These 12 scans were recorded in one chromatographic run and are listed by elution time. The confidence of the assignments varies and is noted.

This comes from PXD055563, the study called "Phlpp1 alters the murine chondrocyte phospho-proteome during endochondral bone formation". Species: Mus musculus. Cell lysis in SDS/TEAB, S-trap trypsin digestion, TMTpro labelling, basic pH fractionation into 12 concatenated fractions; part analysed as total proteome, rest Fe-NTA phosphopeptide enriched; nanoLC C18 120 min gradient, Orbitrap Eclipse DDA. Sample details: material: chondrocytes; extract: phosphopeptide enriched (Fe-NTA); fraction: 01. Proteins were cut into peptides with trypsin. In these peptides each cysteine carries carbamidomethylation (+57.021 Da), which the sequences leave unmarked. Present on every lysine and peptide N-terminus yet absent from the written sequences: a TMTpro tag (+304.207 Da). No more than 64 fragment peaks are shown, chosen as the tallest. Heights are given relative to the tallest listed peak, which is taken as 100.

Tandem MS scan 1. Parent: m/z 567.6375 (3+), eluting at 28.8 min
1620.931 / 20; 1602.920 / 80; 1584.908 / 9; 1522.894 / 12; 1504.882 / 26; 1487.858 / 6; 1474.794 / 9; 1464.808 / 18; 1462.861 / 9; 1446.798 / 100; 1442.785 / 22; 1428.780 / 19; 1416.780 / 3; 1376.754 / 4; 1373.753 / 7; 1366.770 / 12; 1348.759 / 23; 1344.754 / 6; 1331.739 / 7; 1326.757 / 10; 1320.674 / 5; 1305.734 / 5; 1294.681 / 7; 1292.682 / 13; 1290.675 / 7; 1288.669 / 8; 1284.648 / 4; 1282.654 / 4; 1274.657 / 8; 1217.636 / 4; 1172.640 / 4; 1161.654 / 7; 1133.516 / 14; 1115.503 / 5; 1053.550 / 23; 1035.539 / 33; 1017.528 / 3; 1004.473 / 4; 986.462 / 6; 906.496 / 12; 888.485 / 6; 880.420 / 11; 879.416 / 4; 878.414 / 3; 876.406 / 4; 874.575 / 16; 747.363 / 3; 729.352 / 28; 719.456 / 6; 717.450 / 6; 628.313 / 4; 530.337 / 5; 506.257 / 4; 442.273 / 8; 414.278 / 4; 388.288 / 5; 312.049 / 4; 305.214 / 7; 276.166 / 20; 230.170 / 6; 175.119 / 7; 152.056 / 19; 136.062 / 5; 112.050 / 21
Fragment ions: 175.119 (y1 +R), 276.166 (y2 +T), 506.257 (y4 +TE), 442.273 (b1 +H), 874.575 (b2 +K), 729.352 (y7-H3PO4), 1161.654 (y8-H3PO4), 414.278 (a1), 305.214 (intact tag)
ID: HKPGS(ph)TETR (prob. 0.85)

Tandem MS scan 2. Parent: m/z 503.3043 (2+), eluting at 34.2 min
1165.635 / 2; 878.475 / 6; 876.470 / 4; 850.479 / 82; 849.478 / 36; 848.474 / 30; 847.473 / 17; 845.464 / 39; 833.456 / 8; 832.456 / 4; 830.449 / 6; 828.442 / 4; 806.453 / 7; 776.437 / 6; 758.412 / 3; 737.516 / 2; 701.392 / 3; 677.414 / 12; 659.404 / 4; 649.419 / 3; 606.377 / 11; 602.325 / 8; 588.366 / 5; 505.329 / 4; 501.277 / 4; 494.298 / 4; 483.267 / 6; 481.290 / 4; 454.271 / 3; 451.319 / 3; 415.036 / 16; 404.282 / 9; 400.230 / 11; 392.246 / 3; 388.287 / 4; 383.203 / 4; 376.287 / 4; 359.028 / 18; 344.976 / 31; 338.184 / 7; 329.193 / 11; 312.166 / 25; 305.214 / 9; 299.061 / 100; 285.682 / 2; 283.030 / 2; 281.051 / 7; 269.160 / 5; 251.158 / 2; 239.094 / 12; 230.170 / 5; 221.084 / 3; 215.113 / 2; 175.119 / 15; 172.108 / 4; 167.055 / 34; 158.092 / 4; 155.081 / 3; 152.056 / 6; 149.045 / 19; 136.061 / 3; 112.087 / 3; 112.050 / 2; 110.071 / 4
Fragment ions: 175.119 (y1 +R), 329.193 (y3 +PG), 400.230 (y4 +A), 501.277 (y5 +T), 602.325 (y6 +T), 404.282 (b1 +V), 505.329 (b2 +T), 606.377 (b3 +T), 677.414 (b4 +A), 158.092 (y1-NH3), 215.113 (y2-NH3), 312.166 (y3-NH3), 383.203 (y4-NH3), 483.267 (y5-H2O), 588.366 (b3-H2O), 659.404 (b4-H2O), 376.287 (a1), 649.419 (a4), 494.298 (p-H2O²⁺), 112.087 (imm R-NH3), 305.214 (intact tag)
ID: VTTAPGR (prob. 0.99)

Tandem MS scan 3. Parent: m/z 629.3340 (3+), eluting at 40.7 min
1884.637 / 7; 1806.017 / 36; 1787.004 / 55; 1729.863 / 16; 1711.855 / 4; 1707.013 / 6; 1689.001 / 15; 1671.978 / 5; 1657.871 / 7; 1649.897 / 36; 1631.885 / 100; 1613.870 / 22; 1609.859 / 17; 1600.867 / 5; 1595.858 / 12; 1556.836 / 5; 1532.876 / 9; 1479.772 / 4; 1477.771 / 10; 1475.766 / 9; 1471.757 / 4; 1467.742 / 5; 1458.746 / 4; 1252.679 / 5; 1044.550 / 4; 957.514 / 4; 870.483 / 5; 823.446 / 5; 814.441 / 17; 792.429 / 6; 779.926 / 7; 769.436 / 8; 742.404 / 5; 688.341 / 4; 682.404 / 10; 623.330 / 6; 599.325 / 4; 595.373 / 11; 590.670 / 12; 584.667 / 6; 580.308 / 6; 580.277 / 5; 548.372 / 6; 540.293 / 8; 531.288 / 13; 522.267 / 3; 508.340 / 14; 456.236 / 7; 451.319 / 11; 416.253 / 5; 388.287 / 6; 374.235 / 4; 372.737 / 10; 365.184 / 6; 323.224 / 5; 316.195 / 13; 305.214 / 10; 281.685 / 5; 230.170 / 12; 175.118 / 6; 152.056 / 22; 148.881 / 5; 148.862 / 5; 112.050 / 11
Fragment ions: 451.319 (y1 +K), 508.340 (y2 +G), 595.373 (y3 +S), 682.404 (y4 +S), 769.436 (y5 +S), 870.483 (y6 +T), 957.514 (y7 +S), 1044.550 (y8 +S), 281.685 (b2²⁺ +TR), 365.184 (b3²⁺ +S(ph)), 316.195 (b3-H3PO4²⁺), 372.737 (b4-H3PO4²⁺), 416.253 (b5-H3PO4²⁺), 456.236 (b5-H2O²⁺), 623.330 (p-H2O³⁺), 305.214 (intact tag)
ID: TRS(ph)LSSTSSSGK (prob. 0.90) or T(ph)RSLSSTSSSGK (prob. 0.05)

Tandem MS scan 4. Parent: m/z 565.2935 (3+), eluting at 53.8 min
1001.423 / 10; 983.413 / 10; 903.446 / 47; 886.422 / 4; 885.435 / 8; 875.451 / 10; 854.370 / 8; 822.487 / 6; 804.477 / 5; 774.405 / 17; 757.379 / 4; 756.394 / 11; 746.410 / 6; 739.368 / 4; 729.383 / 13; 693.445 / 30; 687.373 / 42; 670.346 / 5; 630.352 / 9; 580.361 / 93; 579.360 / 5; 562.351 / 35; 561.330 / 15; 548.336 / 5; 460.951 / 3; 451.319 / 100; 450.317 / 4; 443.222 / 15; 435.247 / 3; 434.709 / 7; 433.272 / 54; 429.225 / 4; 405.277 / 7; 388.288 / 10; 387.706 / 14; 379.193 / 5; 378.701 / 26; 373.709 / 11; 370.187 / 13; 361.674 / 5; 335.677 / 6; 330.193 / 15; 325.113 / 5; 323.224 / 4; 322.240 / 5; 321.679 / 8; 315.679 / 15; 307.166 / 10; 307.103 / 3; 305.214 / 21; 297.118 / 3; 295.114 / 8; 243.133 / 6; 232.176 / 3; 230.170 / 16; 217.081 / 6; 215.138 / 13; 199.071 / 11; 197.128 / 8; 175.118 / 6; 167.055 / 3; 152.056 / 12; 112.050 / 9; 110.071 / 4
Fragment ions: 451.319 (y1 +K), 580.361 (y2 +E), 693.445 (y3 +L), 822.487 (y4 +E), 433.272 (b1 +Q), 561.330 (b2 +Q), 1001.423 (b6), 562.351 (y2-H2O), 804.477 (y4-H2O), 630.352 (b3-H3PO4), 687.373 (b4-H3PO4), 774.405 (b5-H3PO4), 854.370 (b5-H2O), 903.446 (b6-H3PO4), 983.413 (b6-H2O), 405.277 (a1), 199.071 (internal SE-H2O), 215.138 (internal EL-CO), 217.081 (internal SE), 243.133 (internal EL), 305.214 (intact tag)
ID: QQS(ph)GSELEK (prob. 0.99)

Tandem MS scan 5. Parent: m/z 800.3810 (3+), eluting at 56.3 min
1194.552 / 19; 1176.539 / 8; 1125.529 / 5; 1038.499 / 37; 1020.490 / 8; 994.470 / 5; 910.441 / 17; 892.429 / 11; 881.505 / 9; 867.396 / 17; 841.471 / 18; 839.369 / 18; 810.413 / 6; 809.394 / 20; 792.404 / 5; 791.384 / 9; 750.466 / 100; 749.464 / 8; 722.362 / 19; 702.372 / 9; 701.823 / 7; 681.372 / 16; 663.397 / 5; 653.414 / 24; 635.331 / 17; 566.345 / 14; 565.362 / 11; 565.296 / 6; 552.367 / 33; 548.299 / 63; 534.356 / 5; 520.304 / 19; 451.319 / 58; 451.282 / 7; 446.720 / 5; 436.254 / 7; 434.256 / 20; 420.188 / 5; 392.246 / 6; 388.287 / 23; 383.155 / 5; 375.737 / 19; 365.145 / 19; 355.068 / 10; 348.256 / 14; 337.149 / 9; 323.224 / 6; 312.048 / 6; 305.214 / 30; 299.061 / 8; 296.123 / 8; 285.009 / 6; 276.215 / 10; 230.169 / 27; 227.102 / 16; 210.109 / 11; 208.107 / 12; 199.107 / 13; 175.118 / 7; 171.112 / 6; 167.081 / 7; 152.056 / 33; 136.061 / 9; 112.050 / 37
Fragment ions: 451.319 (y1 +K), 552.367 (y2 +T), 653.414 (y3 +T), 750.466 (y4 +P), 375.737 (y4²⁺), 881.505 (y5 +M), 392.246 (b1 +S), 635.331 (b3 +EN), 722.362 (b4 +S), 809.394 (b5 +S), 910.441 (b6 +T), 1038.499 (b7 +Q), 1125.529 (b8 +S), 534.356 (y2-H2O), 791.384 (b5-H2O), 892.429 (b6-H2O), 1020.490 (b7-H2O), 1194.552 (b9-H3PO4), 171.112 (internal PT-CO), 199.107 (internal PT), 227.102 (internal PE), 305.214 (intact tag)
ID: SENSSTQSS(ph)PEMPTTK (prob. 0.98)

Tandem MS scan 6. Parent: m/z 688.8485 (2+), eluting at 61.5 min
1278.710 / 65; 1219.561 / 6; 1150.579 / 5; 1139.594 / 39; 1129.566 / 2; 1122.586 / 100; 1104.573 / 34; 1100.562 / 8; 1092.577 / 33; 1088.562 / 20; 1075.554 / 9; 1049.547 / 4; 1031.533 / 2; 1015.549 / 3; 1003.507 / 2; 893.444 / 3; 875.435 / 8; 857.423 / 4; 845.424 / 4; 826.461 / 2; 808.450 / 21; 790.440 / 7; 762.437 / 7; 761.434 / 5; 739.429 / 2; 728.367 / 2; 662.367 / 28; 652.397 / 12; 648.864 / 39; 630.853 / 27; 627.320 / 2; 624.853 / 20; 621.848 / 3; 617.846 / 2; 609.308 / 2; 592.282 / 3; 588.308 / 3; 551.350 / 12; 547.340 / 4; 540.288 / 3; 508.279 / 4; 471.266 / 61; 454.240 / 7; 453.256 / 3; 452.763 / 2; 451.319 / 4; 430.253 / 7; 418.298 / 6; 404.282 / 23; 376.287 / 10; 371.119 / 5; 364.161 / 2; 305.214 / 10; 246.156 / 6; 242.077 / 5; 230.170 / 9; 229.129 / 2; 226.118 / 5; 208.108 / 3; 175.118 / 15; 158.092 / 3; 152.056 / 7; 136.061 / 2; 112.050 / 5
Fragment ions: 175.118 (y1 +R), 246.156 (y2 +A), 471.266 (y4 +PQ), 404.282 (b1 +V), 551.350 (b2 +F), 652.397 (b3 +T), 739.429 (b4 +S), 158.092 (y1-NH3), 229.129 (y2-NH3), 453.256 (y4-H2O), 454.240 (y4-NH3), 540.288 (y5-H3PO4), 627.320 (y6-H3PO4), 728.367 (y7-H3PO4), 875.435 (y8-H3PO4), 808.450 (b5-H3PO4), 376.287 (a1), 305.214 (intact tag)
ID: VFTSS(ph)PQAR (prob. 0.99)

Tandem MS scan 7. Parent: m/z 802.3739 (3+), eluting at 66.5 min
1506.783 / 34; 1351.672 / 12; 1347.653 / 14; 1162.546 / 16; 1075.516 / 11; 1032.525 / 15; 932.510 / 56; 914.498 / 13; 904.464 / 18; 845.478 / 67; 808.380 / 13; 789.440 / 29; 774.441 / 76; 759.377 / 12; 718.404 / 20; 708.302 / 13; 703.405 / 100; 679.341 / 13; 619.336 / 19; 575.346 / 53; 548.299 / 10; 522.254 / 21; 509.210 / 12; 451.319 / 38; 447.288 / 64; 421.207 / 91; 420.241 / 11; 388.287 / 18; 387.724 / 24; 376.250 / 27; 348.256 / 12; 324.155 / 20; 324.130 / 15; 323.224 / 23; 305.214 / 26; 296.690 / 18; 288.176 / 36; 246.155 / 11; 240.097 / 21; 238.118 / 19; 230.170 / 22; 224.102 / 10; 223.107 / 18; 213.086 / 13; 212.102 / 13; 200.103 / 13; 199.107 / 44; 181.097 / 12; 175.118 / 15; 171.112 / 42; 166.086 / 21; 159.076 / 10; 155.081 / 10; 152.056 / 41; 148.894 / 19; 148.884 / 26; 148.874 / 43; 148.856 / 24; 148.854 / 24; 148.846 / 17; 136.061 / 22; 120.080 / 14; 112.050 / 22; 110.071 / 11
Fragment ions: 166.086 (y1 +F), 223.107 (y2 +G), 324.155 (y3 +T), 421.207 (y4 +P), 522.254 (y5 +T), 1162.546 (y11), 376.250 (b1 +A), 447.288 (b2 +A), 575.346 (b3 +Q), 703.405 (b4 +Q), 774.441 (b5 +A), 845.478 (b6 +A), 932.510 (b7 +S), 914.498 (b7-H2O), 348.256 (a1), 159.076 (internal AS), 171.112 (internal TP-CO), 181.097 (internal TP-H2O), 199.107 (internal TP), 200.103 (internal AQ), 120.080 (imm F), 305.214 (intact tag)
ID: AAQQAASS(ph)SGQGQQAQTPTGF (prob. 0.45) or AAQQAASSS(ph)GQGQQAQTPTGF (prob. 0.45)

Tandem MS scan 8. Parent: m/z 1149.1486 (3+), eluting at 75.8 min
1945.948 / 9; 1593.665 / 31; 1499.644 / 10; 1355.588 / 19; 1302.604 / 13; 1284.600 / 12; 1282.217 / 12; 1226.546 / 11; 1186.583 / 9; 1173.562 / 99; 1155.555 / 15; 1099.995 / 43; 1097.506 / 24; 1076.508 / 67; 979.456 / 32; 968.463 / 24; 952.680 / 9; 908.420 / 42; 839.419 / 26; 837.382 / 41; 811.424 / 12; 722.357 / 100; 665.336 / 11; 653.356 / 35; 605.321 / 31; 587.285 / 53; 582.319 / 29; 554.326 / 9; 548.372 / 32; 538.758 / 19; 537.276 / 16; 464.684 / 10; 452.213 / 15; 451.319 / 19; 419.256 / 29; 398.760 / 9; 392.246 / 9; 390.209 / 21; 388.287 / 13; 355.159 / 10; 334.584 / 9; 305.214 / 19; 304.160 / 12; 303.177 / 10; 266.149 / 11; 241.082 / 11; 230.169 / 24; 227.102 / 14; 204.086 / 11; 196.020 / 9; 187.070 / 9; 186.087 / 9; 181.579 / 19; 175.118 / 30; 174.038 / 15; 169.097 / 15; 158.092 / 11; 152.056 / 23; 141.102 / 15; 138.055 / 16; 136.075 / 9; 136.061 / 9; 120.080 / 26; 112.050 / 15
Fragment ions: 175.118 (y1 +R), 303.177 (y3 +GA), 390.209 (y4 +S), 537.276 (y5 +F), 665.336 (y6 +Q), 722.357 (y7 +G), 837.382 (y8 +D), 908.420 (y9 +A), 979.456 (y10 +A), 1076.508 (y11 +P), 538.758 (y11²⁺), 1173.562 (y12 +P), 587.285 (y12²⁺), 1302.604 (y13 +E), 419.256 (b1 +N), 582.319 (b2 +Y), 653.356 (b3 +A), 839.419 (b5 +GE), 968.463 (b6 +E), 1097.506 (b7 +E), 1226.546 (b8 +E), 1355.588 (b9 +E), 1499.644 (b11 +GS), 158.092 (y1-NH3), 1155.555 (y12-H2O), 1284.600 (y13-H2O), 554.326 (a2), 811.424 (a5), 141.102 (internal PA-CO), 169.097 (internal PA), 186.087 (internal GQ), 187.070 (internal GE), 227.102 (internal EP), 266.149 (internal PPA), 355.159 (internal PAAD), 452.213 (internal PPAAD), 120.080 (imm F), 136.075 (imm Y), 305.214 (intact tag)
ID: NYAGEEEEEGSGSS(ph)EGFEPPAADGQFSGAR (prob. 0.50) or NYAGEEEEEGSGS(ph)SEGFEPPAADGQFSGAR (prob. 0.45) or NYAGEEEEEGS(ph)GSSEGFEPPAADGQFSGAR (prob. 0.05)

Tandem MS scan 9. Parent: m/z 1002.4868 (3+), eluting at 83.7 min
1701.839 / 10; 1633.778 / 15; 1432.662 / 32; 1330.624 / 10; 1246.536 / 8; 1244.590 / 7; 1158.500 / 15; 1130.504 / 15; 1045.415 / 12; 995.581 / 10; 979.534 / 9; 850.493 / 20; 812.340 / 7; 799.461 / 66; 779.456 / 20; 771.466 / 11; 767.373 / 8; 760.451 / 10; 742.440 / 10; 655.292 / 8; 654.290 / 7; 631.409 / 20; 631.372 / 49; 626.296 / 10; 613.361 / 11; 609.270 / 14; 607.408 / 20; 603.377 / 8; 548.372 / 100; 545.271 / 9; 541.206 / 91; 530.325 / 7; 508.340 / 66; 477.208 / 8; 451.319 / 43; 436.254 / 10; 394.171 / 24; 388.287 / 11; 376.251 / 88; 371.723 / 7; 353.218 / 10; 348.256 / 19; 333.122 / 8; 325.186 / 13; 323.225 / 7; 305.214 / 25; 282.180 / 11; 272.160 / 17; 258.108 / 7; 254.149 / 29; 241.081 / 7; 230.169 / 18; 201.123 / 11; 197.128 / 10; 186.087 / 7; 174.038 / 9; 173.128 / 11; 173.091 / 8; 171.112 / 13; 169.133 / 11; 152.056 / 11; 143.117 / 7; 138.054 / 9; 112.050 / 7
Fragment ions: 451.319 (y1 +K), 548.372 (y2 +P), 376.251 (b1 +A), 530.325 (b3 +PG), 631.372 (b4 +T), 799.461 (b6 +PA), 995.581 (b8 +PV), 631.409 (y3-H3PO4), 760.451 (y4-H3PO4), 1130.504 (y17-H2O²⁺), 613.361 (b4-H2O), 348.256 (a1), 603.377 (a4), 771.466 (a6), 325.186 (internal PVQ), 305.214 (intact tag)
ID: APGTPAPVQEENDSTAFMET(ph)PK (prob. 0.85)

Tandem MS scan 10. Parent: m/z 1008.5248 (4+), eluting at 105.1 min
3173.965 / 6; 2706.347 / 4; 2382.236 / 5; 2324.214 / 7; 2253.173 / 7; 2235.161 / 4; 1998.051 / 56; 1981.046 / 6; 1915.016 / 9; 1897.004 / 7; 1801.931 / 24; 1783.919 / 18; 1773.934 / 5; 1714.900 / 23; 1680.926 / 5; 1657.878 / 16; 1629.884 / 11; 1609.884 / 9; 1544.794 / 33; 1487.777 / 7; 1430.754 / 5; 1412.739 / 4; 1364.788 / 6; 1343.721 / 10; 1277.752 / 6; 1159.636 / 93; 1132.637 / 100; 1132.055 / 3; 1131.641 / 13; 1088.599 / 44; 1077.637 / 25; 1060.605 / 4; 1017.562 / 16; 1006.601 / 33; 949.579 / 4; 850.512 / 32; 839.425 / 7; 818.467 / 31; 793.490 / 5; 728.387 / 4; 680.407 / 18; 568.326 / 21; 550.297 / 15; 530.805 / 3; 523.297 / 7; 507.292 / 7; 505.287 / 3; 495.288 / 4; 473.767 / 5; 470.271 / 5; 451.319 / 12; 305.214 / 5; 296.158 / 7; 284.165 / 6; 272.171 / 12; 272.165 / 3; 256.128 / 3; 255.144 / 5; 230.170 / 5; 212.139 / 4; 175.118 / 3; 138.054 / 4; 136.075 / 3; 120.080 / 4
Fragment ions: 175.118 (y1 +R), 272.171 (y2 +P), 470.271 (y4 +PT), 284.165 (y5²⁺ +P), 680.407 (y6 +L), 793.490 (y7 +L), 850.512 (y8 +G), 949.579 (y9 +V), 1006.601 (y10 +G), 1077.637 (y11 +A), 1277.752 (y13 +SL), 1364.788 (y14 +S), 1609.884 (y17 +GST), 1680.926 (y18 +A), 818.467 (b4), 473.767 (b5²⁺ +Q), 1017.562 (b6 +A), 1088.599 (b7 +A), 1159.636 (b8 +A), 1343.721 (b10 +PS), 1430.754 (b11 +S), 1487.777 (b12 +G), 1544.794 (b13 +G), 1657.878 (b14 +L), 1714.900 (b15 +G), 1801.931 (b16 +S), 1915.016 (b17 +L), 255.144 (y2-NH3), 550.297 (y5-NH3), 495.288 (y10-NH3²⁺), 1060.605 (y11-NH3), 530.805 (y11-NH3²⁺), 1412.739 (b11-H2O), 1783.919 (b16-H2O), 1897.004 (b17-H2O), 1998.051 (b18-H3PO4), 1132.055 (b20-NH3²⁺), 2253.173 (b21-H3PO4), 2324.214 (b22-H3PO4), 1131.641 (a8), 1629.884 (a14), 1773.934 (a16), 256.128 (internal APS), 296.158 (internal PPT), 305.214 (intact tag)
ID: RLEDQAAAPSSGGLGSLT(ph)PSAAGSTSSLAGVGLLPPTPR (prob. 0.85) or RLEDQAAAPSSGGLGSLTPS(ph)AAGSTSSLAGVGLLPPTPR (prob. 0.10)

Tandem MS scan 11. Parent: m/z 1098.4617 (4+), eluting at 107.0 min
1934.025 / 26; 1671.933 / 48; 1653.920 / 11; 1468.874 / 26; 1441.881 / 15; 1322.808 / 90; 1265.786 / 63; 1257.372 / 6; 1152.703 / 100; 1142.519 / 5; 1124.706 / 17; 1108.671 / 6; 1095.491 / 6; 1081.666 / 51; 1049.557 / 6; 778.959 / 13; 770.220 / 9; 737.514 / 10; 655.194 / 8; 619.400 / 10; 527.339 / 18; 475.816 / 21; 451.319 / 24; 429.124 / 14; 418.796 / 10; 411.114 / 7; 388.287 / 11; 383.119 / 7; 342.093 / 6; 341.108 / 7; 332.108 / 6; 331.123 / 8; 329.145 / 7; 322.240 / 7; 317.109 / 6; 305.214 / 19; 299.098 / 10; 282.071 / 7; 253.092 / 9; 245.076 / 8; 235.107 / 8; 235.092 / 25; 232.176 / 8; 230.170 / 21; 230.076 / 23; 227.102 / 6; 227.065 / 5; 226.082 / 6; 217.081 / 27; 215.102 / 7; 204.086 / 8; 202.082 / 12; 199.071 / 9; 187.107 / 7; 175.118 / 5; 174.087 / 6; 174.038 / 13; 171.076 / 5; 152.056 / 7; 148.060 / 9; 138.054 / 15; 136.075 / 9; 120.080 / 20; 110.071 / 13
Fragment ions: 148.060 (y1 +E), 235.092 (y2 +S), 737.514 (b1 +K), 418.796 (b2²⁺ +V), 475.816 (b3²⁺ +N), 1081.666 (b4 +M), 1152.703 (b5 +A), 1265.786 (b6 +L), 1322.808 (b7 +G), 778.959 (b9²⁺ +FS), 1671.933 (b10 +D), 1934.025 (b12 +FD), 217.081 (y2-H2O), 331.123 (y3-H2O), 332.108 (y3-NH3), 1653.920 (b10-H2O), 1124.706 (a5), 174.087 (internal NS-CO), 187.107 (internal DV-CO), 202.082 (internal NS), 215.102 (internal DV), 230.076 (internal ND), 235.107 (internal FS), 253.092 (internal DH), 299.098 (internal DNS-H2O), 317.109 (internal DNS), 329.145 (internal NDV), 110.071 (imm H), 120.080 (imm F), 305.214 (intact tag)
ID: KVNMALGFSDFDLS(ph)EGDDDDHDGDDAENDVDNSE (prob. 0.90)

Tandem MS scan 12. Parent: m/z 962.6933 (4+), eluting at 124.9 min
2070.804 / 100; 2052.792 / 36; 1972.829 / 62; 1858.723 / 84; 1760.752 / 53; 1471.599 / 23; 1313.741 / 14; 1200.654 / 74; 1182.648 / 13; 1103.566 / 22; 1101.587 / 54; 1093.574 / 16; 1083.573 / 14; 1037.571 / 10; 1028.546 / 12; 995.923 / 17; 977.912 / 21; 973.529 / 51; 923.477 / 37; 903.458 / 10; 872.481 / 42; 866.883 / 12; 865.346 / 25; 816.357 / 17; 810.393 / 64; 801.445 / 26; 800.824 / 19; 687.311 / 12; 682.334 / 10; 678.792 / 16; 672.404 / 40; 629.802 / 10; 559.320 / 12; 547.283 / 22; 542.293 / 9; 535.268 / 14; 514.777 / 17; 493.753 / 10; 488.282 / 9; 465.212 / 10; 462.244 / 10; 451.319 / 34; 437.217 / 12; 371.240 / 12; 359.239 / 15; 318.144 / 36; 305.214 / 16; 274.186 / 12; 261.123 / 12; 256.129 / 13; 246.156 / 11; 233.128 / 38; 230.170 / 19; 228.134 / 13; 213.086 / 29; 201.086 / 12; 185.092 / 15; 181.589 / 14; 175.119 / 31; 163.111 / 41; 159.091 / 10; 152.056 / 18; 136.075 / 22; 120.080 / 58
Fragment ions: 175.119 (y1 +R), 246.156 (y2 +A), 359.239 (y3 +I), 488.282 (y4 +E), 559.320 (y5 +A), 672.404 (y6 +I), 801.445 (y7 +E), 872.481 (y8 +A), 973.529 (y9 +T), 1101.587 (y10 +Q), 1200.654 (y11 +V), 1313.741 (y12 +I), 678.792 (b9²⁺), 1471.599 (b10 +D), 800.824 (b11²⁺ +E), 865.346 (b12²⁺ +E), 1858.723 (b13 +E), 2070.804 (b15 +PD), 542.293 (y5-NH3), 1083.573 (y10-H2O), 1182.648 (y11-H2O), 1028.546 (b7-H3PO4), 514.777 (b7-H3PO4²⁺), 629.802 (b9-H3PO4²⁺), 687.311 (b10-H3PO4²⁺), 816.357 (b12-H3PO4²⁺), 1760.752 (b13-H3PO4), 1972.829 (b15-H3PO4), 2052.792 (b15-H2O), 185.092 (internal PD-CO), 201.086 (internal AE), 213.086 (internal PD), 228.134 (internal VQ), 233.128 (internal PY-CO), 261.123 (internal PY), 318.144 (internal PYG), 465.212 (internal PYGF), 120.080 (imm F), 136.075 (imm Y), 305.214 (intact tag)
ID: S(ph)QGPRDTDDDEEEPDPYGFIVQTAEIAEIAR (prob. 0.70) or SQGPRDT(ph)DDDEEEPDPYGFIVQTAEIAEIAR (prob. 0.30)